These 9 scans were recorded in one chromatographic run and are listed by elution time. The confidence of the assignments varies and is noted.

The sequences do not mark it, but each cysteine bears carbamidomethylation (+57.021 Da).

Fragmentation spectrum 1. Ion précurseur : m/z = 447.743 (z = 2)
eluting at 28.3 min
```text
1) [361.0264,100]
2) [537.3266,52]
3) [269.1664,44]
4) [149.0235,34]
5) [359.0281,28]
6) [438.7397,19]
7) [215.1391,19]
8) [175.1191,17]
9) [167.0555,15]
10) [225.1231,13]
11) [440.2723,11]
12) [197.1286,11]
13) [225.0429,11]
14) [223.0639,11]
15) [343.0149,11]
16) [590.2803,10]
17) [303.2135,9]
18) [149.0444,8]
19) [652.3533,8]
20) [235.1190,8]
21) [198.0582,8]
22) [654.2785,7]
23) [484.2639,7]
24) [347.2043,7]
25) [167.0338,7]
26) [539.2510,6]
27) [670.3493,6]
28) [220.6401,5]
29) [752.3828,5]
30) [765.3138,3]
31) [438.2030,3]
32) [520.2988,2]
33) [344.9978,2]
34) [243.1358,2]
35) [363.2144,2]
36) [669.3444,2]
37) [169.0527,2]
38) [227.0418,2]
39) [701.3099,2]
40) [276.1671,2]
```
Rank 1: ELDPHKR, probability 0.99
Fragment ions: 175.1191 is y1; 215.1391 is a2; 225.1231 is b2-H2O; 243.1358 is b2; 269.1664 is y4(2+); 303.2135 is y2; 363.2144 is internal-PHK; 438.7397 is p-H2O(2+); 440.2723 is y3; 520.2988 is y4-NH3; 537.3266 is y4; 652.3533 is y5

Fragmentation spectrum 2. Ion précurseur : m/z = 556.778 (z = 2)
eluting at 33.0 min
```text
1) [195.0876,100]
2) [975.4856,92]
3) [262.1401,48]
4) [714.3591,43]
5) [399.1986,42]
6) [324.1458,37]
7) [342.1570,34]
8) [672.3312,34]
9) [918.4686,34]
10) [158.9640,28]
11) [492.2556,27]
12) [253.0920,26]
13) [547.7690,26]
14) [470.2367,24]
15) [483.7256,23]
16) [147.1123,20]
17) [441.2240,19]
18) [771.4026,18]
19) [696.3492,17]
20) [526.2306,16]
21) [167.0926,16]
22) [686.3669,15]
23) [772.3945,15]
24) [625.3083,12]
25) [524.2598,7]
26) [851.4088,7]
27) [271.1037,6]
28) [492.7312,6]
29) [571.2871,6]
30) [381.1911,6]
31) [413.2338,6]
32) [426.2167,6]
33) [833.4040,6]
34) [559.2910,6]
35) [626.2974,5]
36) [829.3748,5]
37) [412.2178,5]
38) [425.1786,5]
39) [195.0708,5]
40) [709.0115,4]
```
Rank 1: HGFVTTAHDK, probability 0.99
Fragment ions: 147.1123 is y1; 167.0926 is a2; 195.0876 is b2; 253.0920 is internal-HD; 262.1401 is y2; 324.1458 is b3-H2O; 342.1570 is b3; 381.1911 is y3-H2O; 399.1986 is y3; 425.1786 is internal-TAHD; 426.2167 is b8(2+); 441.2240 is b4; 470.2367 is y4; 483.7256 is b9(2+); 524.2598 is b5-H2O; 547.7690 is p-H2O(2+); 571.2871 is y5; 625.3083 is b6-H2O; 672.3312 is y6; 686.3669 is a7; 696.3492 is b7-H2O; 714.3591 is b7; 771.4026 is y7; 833.4040 is b8-H2O; 851.4088 is b8; 918.4686 is y8; 975.4856 is y9

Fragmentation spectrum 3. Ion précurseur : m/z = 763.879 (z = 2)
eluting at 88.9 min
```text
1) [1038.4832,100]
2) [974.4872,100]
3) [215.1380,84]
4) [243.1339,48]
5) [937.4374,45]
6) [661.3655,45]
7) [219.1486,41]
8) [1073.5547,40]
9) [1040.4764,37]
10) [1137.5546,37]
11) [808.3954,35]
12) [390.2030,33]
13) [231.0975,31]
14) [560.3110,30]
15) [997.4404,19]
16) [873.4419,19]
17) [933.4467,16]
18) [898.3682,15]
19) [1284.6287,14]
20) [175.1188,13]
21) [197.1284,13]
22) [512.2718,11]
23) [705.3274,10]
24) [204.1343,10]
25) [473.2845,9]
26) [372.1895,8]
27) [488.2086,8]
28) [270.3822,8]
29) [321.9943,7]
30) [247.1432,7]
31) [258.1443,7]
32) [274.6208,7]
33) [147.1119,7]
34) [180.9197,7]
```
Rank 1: EIFVTEM(+15.99)TSQGLR, probability 0.99
Fragment ions: 175.1188 is y1; 215.1380 is a2; 219.1486 is internal-FV-CO; 231.0975 is internal-TE; 243.1339 is b2; 247.1432 is internal-FV; 372.1895 is b3-H2O; 390.2030 is b3; 473.2845 is y4; 560.3110 is y5; 661.3655 is y6; 808.3954 is y7; 873.4419 is y8-CH4SO; 937.4374 is y8; 974.4872 is y9-CH4SO; 1038.4832 is y9; 1073.5547 is y10-CH4SO; 1137.5546 is y10; 1284.6287 is y11

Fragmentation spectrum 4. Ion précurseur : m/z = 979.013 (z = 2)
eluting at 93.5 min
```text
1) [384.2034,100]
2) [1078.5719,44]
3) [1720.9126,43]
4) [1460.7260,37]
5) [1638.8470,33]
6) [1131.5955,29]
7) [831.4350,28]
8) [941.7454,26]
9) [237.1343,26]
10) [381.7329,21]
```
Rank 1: VHFLNSQLSTAGEGEVLR, probability 0.60 / another sequence or form, probability 0.40
Fragment ions: 237.1343 is b2; 384.2034 is b3; 1131.5955 is y11; 1460.7260 is y14; 1720.9126 is y16

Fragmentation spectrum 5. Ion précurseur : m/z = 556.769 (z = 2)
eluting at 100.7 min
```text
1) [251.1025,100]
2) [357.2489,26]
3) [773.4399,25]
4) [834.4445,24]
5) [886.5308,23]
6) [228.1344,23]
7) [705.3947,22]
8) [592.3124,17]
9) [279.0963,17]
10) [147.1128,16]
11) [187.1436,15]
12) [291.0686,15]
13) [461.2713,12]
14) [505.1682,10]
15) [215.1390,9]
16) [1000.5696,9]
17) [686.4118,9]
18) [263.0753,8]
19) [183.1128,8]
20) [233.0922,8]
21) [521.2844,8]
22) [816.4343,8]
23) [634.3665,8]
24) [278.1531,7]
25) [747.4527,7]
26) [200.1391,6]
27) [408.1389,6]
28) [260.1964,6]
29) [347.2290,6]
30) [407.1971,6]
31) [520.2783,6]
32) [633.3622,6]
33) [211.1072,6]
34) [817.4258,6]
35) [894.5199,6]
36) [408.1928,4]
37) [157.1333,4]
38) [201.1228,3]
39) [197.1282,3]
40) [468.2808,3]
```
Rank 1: DYELMNSIK, probability 0.99
Fragment ions: 147.1128 is y1; 183.1128 is internal-SI-H2O; 201.1228 is internal-SI; 251.1025 is a2; 260.1964 is y2; 279.0963 is b2; 347.2290 is y3; 408.1389 is b3; 461.2713 is y4; 592.3124 is y5; 705.3947 is y6; 816.4343 is y7-H2O; 834.4445 is y7
Likely interfering peptide: INISSIEPLK (2+, m/z 557.33): 228.1344 is b2; 357.2489 is y3; 686.4118 is y6; 773.4399 is y7; 1000.5696 is y9

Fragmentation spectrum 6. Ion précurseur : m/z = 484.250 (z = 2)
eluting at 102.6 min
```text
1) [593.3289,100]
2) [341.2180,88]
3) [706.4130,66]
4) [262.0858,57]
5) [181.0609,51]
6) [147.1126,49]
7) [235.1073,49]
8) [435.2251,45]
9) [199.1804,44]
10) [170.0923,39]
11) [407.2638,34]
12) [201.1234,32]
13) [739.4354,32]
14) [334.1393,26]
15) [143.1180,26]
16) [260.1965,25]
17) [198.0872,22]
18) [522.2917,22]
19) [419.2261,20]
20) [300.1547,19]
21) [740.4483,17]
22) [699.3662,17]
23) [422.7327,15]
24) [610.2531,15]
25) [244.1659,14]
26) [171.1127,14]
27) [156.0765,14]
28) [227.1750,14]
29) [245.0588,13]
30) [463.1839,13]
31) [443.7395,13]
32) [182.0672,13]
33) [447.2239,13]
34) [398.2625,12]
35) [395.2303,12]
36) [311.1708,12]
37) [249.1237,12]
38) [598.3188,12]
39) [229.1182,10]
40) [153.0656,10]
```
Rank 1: NM(+15.99)LADFLK, probability 0.99
Fragment ions: 147.1126 is y1; 198.0872 is b2-CH4SO; 245.0588 is b2-NH3; 260.1965 is y2; 262.0858 is b2; 300.1547 is internal-LAD; 311.1708 is b3-CH4SO; 334.1393 is internal-ADF; 407.2638 is y3; 447.2239 is internal-LADF; 522.2917 is y4; 593.3289 is y5; 706.4130 is y6

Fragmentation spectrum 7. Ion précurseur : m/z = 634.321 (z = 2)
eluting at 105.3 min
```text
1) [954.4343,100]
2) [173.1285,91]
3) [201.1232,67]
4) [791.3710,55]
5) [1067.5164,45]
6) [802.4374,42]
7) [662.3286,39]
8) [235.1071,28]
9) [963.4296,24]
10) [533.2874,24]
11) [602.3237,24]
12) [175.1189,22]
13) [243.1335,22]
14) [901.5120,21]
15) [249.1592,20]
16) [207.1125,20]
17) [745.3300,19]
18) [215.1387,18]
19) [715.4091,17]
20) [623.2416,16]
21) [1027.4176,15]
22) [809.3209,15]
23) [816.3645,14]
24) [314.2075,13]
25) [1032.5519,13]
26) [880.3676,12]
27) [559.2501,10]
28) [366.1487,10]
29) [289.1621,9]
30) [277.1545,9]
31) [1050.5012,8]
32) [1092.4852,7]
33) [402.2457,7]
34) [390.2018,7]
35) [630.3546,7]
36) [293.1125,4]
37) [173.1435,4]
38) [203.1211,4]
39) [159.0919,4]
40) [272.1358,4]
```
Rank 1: SIIYEEMLNR, probability 0.99
Fragment ions: 173.1285 is a2; 175.1189 is y1; 201.1232 is b2; 249.1592 is internal-IY-CO; 272.1358 is y2-NH3; 277.1545 is internal-IY; 289.1621 is y2; 293.1125 is internal-YE; 314.2075 is b3; 402.2457 is y3; 533.2874 is y4; 662.3286 is y5; 791.3710 is y6; 954.4343 is y7; 1050.5012 is y8-NH3; 1067.5164 is y8

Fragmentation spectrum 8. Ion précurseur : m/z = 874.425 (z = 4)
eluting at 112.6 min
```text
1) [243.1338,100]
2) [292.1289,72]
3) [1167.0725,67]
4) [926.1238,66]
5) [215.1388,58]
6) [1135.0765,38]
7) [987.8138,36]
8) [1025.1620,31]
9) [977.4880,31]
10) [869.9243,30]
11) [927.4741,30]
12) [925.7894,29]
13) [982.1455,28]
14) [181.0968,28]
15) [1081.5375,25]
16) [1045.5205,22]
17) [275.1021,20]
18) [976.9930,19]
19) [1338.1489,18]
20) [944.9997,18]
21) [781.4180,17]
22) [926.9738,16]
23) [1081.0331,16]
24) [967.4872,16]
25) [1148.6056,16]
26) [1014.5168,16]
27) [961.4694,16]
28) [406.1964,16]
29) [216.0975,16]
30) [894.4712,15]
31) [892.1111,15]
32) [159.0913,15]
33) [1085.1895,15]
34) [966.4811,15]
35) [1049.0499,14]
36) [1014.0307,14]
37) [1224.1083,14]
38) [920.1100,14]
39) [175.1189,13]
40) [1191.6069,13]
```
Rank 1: LEYQWTNNIGDAHTIGTRPDNGM(+15.99)LSLGVSYR, probability 0.90
Fragment ions: 159.0913 is immonium W; 175.1189 is y1; 215.1388 is a2; 216.0975 is internal-TN; 243.1338 is b2; 292.1289 is internal-YQ; 406.1964 is b3; 781.4180 is y7; 869.9243 is y16(2+); 892.1111 is y25(3+); 925.7894 is y26(3+); 926.1238 is y26(3+) 13C; 944.9997 is y18-CH4SO(2+); 976.9930 is y18(2+); 977.4880 is y18(2+) 13C; 987.8138 is y27(3+); 1045.5205 is y19(2+); 1049.0499 is y20-CH4SO(2+); 1081.0331 is y20(2+); 1081.5375 is y10-NH3; 1148.6056 is y11-CH4SO; 1167.0725 is y22(2+)

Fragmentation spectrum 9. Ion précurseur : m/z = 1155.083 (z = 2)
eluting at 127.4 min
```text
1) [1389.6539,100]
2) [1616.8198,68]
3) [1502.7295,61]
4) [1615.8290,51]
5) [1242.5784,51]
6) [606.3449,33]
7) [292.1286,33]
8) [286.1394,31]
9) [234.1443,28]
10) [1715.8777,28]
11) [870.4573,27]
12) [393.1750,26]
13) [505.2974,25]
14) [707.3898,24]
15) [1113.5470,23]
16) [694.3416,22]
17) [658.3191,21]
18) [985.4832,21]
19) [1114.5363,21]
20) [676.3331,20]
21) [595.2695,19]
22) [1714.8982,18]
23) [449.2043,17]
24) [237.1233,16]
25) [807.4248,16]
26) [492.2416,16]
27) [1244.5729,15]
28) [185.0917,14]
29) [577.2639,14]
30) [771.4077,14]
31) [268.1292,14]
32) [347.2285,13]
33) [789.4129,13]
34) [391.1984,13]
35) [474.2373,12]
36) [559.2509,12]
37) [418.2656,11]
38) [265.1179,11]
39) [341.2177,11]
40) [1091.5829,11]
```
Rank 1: TTTYQVLLFEQDYTTSAISK, probability 0.99
Fragment ions: 185.0917 is b2-H2O; 234.1443 is y2; 237.1233 is internal-TY-CO; 265.1179 is internal-TY; 286.1394 is b3-H2O; 292.1286 is internal-YQ; 341.2177 is internal-QVL; 347.2285 is y3; 391.1984 is internal-YQV; 393.1750 is internal-TYQ; 418.2656 is y4; 449.2043 is b4-H2O; 492.2416 is internal-TYQV; 505.2974 is y5; 577.2639 is b5-H2O; 595.2695 is b5; 606.3449 is y6; 676.3331 is b6-H2O; 694.3416 is b6; 707.3898 is y7; 789.4129 is b7-H2O; 807.4248 is b7; 870.4573 is y8; 985.4832 is y9; 1113.5470 is y10; 1242.5784 is y11; 1389.6539 is y12; 1502.7295 is y13; 1615.8290 is y14; 1616.8198 is y14 13C; 1714.8982 is y15

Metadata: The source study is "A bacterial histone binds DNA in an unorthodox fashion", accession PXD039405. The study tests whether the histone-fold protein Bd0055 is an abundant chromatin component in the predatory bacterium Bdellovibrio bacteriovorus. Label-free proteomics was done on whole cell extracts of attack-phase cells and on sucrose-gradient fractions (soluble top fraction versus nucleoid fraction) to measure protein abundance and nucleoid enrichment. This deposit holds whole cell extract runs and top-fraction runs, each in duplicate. Experimental condition: organism: Bdellovibrio bacteriovorus; material: cells; extract: whole cell extract; method: Q Exactive, HCD, 120 min gradient. Digestion enzyme: trypsin. Fragmentation type: HCD.